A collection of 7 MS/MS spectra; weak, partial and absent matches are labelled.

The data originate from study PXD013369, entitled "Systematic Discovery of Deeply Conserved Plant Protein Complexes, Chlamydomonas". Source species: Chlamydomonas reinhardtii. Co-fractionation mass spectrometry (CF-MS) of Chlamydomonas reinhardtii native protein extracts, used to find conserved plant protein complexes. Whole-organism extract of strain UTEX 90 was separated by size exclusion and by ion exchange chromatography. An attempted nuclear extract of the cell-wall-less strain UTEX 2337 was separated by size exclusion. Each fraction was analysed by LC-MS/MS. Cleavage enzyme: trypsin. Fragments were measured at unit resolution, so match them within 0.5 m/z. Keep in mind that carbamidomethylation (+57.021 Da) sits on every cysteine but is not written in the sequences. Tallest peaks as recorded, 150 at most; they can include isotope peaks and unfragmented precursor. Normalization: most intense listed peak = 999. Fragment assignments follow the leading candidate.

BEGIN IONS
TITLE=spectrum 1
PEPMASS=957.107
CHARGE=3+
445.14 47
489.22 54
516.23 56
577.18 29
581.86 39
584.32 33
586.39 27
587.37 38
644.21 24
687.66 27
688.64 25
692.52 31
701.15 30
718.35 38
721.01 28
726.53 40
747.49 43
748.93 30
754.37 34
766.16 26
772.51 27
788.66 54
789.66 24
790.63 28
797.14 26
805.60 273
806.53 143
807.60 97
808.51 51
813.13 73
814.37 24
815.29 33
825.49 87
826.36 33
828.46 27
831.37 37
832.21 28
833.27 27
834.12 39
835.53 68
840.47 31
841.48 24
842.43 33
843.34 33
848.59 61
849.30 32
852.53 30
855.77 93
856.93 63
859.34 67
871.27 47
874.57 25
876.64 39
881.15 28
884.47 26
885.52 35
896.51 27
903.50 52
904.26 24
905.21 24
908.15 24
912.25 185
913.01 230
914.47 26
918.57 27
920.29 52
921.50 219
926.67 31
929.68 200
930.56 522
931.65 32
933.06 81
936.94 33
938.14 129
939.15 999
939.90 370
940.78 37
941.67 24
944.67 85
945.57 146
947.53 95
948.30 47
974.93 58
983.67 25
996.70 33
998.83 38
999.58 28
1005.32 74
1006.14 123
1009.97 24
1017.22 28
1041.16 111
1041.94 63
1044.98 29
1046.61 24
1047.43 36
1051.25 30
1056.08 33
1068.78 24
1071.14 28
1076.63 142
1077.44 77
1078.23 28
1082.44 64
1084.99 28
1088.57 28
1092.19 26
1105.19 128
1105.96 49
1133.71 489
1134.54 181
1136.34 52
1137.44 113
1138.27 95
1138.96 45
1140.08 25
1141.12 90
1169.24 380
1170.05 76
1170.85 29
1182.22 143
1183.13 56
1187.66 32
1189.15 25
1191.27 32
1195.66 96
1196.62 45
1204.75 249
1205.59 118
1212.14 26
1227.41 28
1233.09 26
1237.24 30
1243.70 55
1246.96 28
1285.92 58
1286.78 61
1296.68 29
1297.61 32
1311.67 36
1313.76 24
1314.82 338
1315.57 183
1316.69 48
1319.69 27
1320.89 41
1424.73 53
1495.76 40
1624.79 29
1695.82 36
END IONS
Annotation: 489.22 (y4) | 859.34 (y8) | 912.25 (y16 2+) | 1041.16 (y18 2+ +AW) | 1076.63 (y19 2+ +A) | 1105.19 (y20 2+ +G) | 1169.24 (y22 2+ +AG) | 1204.75 (y23 2+ +A) | 1314.82 (y25 2+ +GY) | 718.35 (b8) | 1495.76 (b15) | 1006.14 (b19 2+) | 1195.66 (y23-H2O 2+) | 1182.22 (b23-H2O 2+) | 1133.71 (y21 2+ or b22 2+)
Candidate: QLGYAAGGAAWGSSW[+31.9898]PDRFPASDWAGR - 0.80 / none of these - 0.20

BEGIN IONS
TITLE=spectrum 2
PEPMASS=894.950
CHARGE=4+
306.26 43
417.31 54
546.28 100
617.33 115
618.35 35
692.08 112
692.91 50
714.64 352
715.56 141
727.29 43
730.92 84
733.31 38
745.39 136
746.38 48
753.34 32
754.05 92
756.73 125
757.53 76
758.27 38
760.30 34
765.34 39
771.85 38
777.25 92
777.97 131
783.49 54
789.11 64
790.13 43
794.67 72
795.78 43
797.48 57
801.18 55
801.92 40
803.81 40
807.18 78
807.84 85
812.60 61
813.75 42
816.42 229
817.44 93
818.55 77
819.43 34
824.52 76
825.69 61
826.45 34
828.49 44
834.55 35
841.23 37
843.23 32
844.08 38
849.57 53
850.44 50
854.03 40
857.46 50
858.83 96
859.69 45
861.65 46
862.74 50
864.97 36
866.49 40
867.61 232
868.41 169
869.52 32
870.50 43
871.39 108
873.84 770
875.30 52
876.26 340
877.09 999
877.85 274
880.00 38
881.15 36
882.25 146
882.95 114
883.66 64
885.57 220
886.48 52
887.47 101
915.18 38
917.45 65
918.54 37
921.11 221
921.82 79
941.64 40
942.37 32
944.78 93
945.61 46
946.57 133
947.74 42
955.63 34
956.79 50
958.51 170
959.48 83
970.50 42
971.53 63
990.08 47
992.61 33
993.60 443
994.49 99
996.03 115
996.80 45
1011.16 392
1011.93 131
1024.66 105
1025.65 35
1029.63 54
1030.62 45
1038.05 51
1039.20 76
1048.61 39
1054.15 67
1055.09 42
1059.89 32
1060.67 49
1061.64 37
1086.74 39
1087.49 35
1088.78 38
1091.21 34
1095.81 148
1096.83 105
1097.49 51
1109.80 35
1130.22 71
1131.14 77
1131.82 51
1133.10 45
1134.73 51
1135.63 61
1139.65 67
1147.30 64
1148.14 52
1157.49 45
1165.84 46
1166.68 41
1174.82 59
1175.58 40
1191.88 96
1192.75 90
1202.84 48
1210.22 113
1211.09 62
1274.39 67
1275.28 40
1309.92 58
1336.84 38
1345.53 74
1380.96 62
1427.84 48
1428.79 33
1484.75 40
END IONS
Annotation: 417.31 (y3 +ELR) | 546.28 (y4 +E) | 617.33 (y5 +A) | 745.39 (y6 +Q) | 816.42 (y7 +A) | 887.47 (y8 +A) | 958.51 (y9 +A) | 1029.63 (y10 +A) | 758.27 (b9) | 871.39 (b10 +L) | 1095.81 (b21 2+) | 1210.22 (b24 2+ +SAA) | 618.35 (y5 M+1) | 746.38 (y6 M+1) | 817.44 (y7 M+1) | 959.48 (y9 M+1)
Candidate: AASGAGSQQLQQQVTHLQNELSAAQAAAAQAEELR at M+1 - 0.85 / none of these - 0.15

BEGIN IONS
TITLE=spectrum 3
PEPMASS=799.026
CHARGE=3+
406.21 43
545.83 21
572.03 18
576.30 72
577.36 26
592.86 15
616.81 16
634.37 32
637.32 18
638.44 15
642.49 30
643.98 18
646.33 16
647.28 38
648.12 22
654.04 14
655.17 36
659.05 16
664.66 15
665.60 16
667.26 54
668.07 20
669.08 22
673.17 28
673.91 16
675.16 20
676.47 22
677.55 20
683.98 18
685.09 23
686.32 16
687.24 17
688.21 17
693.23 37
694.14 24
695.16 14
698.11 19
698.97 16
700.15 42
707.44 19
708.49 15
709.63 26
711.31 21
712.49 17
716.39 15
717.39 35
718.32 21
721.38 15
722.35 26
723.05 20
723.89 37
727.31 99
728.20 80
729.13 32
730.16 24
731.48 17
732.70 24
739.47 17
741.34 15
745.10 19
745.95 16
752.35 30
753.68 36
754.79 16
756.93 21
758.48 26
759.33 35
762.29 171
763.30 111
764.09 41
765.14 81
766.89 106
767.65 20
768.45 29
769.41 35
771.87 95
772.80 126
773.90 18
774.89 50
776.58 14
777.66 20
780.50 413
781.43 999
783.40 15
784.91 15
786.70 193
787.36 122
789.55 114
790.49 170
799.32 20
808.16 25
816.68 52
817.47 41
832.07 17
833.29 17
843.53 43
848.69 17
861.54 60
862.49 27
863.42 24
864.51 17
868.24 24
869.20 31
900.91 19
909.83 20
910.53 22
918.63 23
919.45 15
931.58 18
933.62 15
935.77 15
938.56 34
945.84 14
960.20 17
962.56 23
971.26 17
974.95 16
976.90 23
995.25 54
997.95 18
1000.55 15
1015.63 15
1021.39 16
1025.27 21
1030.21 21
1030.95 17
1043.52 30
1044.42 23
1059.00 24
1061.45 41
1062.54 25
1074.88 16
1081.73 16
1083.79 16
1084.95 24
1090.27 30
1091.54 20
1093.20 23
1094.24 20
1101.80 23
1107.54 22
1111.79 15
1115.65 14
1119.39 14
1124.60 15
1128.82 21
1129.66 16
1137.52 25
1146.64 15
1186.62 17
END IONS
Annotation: 406.21 (y3 +ACR) | 576.30 (y5 +GI) | 647.28 (y6 +A) | 762.29 (y7 +D) | 667.26 (y12 2+) | 781.43 (y14 2+ +EV) | 1061.45 (b10) | 1043.52 (b10-H2O) | 772.80 (y14-NH3 2+ or y14-H2O 2+) | 577.36 (y5 M+1) | 1044.42 (b10-H2O M+1) | 1062.54 (b10 M+1)
Candidate: GGTWGTICEVGWDNVDAGIACR at M+1 - 0.90

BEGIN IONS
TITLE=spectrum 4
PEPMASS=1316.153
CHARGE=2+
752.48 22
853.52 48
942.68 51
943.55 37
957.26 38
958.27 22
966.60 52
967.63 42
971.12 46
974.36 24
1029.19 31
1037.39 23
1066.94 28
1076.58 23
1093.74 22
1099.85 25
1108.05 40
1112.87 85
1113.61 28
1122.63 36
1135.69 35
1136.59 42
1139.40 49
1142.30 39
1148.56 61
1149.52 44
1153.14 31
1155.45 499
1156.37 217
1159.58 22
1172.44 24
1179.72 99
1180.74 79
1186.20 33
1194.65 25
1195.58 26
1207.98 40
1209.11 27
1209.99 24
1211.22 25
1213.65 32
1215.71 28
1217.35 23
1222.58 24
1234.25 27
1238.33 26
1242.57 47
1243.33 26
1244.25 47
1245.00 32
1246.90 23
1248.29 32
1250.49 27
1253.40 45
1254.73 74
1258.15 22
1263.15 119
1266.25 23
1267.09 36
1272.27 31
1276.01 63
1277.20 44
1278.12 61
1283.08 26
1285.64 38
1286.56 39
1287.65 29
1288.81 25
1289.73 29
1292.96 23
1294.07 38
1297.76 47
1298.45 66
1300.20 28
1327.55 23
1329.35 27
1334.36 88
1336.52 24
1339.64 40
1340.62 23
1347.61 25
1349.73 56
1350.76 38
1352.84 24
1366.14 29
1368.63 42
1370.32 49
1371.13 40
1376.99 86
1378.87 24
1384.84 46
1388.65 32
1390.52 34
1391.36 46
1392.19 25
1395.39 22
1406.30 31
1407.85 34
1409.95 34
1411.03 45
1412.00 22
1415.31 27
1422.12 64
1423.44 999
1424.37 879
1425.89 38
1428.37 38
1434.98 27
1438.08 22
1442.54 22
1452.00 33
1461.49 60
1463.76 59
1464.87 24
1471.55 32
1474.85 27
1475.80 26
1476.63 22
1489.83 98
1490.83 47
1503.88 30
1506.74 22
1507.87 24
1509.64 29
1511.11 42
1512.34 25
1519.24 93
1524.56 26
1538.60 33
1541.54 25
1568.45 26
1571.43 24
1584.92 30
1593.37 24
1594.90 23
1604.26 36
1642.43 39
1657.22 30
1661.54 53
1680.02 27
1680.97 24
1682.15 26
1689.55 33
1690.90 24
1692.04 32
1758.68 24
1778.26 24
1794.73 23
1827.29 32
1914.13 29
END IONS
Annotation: 752.48 (y7) | 853.52 (y8 +T) | 966.60 (y9 +L) | 1122.63 (y11 +GV) | 1179.72 (y12 +G) | 1349.73 (y14 +GL) | 1463.76 (y15 +N) | 1180.74 (y12 M+1) | 1350.76 (y14 M+1) | 1464.87 (y15 M+1)
Candidate: IEAIFGSSFNTNGLGGVLTCGVTGMK at M+1 - 0.50 / none of these - 0.50

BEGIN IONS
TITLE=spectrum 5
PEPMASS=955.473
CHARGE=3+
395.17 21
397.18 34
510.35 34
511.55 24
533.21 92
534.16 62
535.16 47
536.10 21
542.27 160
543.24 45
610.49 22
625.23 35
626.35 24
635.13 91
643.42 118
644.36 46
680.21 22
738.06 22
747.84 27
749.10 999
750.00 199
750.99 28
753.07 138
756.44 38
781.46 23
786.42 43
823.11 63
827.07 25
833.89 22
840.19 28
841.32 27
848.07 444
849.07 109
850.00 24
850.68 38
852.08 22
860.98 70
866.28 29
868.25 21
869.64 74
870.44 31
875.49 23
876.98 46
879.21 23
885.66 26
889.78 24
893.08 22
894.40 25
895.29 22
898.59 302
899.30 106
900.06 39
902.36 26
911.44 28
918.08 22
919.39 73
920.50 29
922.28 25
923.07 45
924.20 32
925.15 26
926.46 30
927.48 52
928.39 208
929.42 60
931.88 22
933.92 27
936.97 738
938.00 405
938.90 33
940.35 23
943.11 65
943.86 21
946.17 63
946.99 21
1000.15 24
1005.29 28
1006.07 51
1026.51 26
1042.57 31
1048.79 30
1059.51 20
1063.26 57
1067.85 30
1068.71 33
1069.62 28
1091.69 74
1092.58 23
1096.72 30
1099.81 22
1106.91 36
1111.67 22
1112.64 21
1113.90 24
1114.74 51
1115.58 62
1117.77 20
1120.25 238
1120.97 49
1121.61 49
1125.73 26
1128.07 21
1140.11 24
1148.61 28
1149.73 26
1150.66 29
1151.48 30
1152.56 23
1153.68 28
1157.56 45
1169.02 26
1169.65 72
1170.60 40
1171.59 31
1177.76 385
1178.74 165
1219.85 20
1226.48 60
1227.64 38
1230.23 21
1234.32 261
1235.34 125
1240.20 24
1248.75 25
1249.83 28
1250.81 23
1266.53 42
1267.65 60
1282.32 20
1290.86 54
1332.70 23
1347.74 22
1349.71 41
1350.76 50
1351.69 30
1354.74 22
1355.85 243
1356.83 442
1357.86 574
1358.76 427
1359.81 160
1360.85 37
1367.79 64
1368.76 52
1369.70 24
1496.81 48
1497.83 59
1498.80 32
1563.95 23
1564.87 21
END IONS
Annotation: 533.21 (y17 3+) | 848.07 (y18 2+ +P) | 1120.25 (y24 2+) | 1177.76 (y25 2+ +D) | 1234.32 (y26 2+ +L) | 510.35 (b5) | 1169.65 (b12) | 898.59 (y19 2+ or y28 3+) | 1170.60 (b12 M+1)
Candidate: AVLLLDGGDDVTPGGGGGVGSDQAGWVTHR at M+1 - 0.90

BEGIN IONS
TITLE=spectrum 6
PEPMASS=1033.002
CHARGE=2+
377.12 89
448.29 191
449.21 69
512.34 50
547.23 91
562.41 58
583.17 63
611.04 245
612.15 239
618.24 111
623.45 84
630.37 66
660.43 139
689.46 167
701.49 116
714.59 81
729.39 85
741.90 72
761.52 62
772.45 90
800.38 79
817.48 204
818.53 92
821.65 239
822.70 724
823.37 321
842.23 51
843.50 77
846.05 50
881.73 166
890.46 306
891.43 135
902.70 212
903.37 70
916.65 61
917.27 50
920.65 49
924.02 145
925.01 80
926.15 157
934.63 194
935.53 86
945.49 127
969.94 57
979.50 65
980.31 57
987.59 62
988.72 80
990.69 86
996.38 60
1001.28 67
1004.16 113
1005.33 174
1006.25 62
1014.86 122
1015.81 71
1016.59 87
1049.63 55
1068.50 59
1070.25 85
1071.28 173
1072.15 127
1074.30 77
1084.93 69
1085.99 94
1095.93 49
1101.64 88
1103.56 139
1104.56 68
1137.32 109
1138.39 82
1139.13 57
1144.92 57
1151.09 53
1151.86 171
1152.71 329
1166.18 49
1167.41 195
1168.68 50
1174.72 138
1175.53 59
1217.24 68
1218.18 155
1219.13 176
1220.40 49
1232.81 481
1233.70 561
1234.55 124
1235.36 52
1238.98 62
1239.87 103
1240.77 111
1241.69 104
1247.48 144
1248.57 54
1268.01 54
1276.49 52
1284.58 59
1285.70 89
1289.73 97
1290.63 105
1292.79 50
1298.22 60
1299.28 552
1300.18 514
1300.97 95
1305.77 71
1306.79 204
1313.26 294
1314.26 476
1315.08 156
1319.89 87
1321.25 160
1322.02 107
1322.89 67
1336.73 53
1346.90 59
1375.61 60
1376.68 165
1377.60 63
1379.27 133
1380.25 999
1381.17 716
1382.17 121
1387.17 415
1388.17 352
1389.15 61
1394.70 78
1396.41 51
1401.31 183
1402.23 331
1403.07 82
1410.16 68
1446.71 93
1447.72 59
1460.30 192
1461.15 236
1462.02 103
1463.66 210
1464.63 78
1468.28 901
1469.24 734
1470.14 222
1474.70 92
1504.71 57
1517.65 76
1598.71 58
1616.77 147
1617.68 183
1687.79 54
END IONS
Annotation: 377.12 (y3 +TTR) | 448.29 (y4 +A) | 547.23 (y5 +V) | 618.24 (y6 +A) | 689.46 (y7 +A) | 817.48 (y9 +GA) | 945.49 (y10 +Q) | 1016.59 (y11 +A) | 1103.56 (y12 +S) | 1174.72 (y13 +A) | 1289.73 (y14 +D) | 1376.68 (y15 +S) | 1463.66 (y16 +S) | 926.15 (y21 2+) | 890.46 (b11) | 1247.48 (b15) | 1375.61 (b17 +GA) | 1446.71 (b18 +A) | 1616.77 (b20 +AV) | 1687.79 (b21 +A) | 800.38 (y9-NH3) | 512.34 (b7-H2O) | 583.17 (b8-H2O) | 1598.71 (b20-H2O) | 660.43 (a9) | 449.21 (y4 M+1) | 818.53 (y9 M+1) | 891.43 (b11 M+1) | 1104.56 (y12 M+1) | 1175.53 (y13 M+1) | 1248.57 (b15 M+1) | 1377.60 (y15 M+1) | 1447.72 (b18 M+1) | 1464.63 (y16 M+1) | 1617.68 (b20 M+1)
Candidate: AAAAASSASSDASAQGAAAVATTR at M+1 - 0.90

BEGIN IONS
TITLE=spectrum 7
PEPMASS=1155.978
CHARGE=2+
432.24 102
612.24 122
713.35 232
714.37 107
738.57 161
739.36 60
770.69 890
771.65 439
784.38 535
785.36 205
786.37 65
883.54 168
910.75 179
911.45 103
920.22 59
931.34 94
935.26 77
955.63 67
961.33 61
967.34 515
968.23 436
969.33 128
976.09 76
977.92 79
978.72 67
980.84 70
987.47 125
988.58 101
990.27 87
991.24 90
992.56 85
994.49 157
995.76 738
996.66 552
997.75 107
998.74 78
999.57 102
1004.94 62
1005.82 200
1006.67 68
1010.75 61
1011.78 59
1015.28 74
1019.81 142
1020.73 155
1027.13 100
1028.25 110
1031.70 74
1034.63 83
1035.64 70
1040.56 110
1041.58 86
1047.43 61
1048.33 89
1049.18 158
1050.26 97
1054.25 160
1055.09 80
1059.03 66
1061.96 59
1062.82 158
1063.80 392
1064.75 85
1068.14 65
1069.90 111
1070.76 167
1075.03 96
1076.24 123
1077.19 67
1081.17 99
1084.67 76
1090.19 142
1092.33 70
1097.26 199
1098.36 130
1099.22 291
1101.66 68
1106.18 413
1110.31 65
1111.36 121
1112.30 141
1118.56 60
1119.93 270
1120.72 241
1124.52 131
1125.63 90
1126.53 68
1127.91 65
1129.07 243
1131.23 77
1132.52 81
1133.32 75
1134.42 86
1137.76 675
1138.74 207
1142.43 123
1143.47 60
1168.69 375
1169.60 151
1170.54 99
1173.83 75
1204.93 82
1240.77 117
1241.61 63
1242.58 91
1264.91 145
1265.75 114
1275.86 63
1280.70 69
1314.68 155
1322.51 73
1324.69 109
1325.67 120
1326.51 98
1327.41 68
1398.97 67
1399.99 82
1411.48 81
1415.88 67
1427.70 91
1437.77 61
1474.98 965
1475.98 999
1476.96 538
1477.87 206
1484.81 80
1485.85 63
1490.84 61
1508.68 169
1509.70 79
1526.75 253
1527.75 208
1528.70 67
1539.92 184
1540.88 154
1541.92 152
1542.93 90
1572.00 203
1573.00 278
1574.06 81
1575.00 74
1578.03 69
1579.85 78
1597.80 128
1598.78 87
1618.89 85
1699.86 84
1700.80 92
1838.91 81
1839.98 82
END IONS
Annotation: 612.24 (y5) | 713.35 (y6 +T) | 784.38 (y7 +A) | 883.54 (y8 +V) | 1168.69 (y11 +GDL) | 1324.69 (y13 +GV) | 1484.81 (y14 +C) | 1572.00 (y15 +S) | 990.27 (y18 2+ +FME) | 1040.56 (y19 2+ +T) | 1142.43 (b10) | 1314.68 (b12 +GD) | 1427.70 (b13 +L) | 1526.75 (b14 +V) | 1597.80 (b15 +A) | 1124.52 (b10-H2O) | 1508.68 (b14-H2O) | 1579.85 (b15-H2O) | 714.37 (y6 M+1) | 785.36 (y7 M+1) | 1125.63 (b10-H2O M+1) | 1143.47 (b10 M+1) | 1169.60 (y11 M+1) | 1485.85 (y14 M+1) | 1509.70 (b14-H2O M+1) | 1527.75 (b14 M+1) | 1598.78 (b15 M+1)
Candidate: DDTFMESCGVGDLVATCYGGR at M+1 - 0.99